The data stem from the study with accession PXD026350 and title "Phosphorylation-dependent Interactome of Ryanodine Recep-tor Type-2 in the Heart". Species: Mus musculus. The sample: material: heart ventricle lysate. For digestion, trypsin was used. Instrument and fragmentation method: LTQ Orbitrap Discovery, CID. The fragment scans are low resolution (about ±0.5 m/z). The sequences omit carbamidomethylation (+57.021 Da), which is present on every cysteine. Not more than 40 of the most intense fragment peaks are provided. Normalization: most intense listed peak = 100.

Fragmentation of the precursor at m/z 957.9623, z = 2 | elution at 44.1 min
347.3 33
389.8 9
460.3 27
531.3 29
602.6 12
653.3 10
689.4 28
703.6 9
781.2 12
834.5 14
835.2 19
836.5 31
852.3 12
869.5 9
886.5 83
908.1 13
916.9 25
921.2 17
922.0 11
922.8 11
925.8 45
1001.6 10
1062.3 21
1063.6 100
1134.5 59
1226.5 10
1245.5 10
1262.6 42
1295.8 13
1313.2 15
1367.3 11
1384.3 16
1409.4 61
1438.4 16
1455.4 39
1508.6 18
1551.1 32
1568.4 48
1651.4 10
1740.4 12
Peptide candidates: {"YNEVM[Oxidation]QALNM[Oxidation]SAALTAR": "99%"}
Calculated monoisotopic mass: 1913.8975 Da
Error: +6.5 ppm
Explained intensity: 65%
Bond coverage: 10 of 16
Protein: Ryanodine receptor 2 (Ryr2, E9Q401)
Organism: Mus musculus
Neutral mass: 1913.910 Da
Order not shown by the fragments: Y1-E3, L8-N9, S11-A12, T15-R17
Annotated peaks:
347.3: y3
460.3: y4
531.3: y5
689.4: y7
836.5: y8
1063.6: y10
1134.5: y11
1262.6: y12
1409.4: y13
1508.6: y14
653.3: b5
781.2: b6
852.3: b7
1226.5: b10
1384.3: b12
1455.4: b13
1568.4: b14
1245.5: y12-NH3
834.5: b7-H2O
835.2: b7-NH3
1062.3: b9-NH3
1438.4: b13-NH3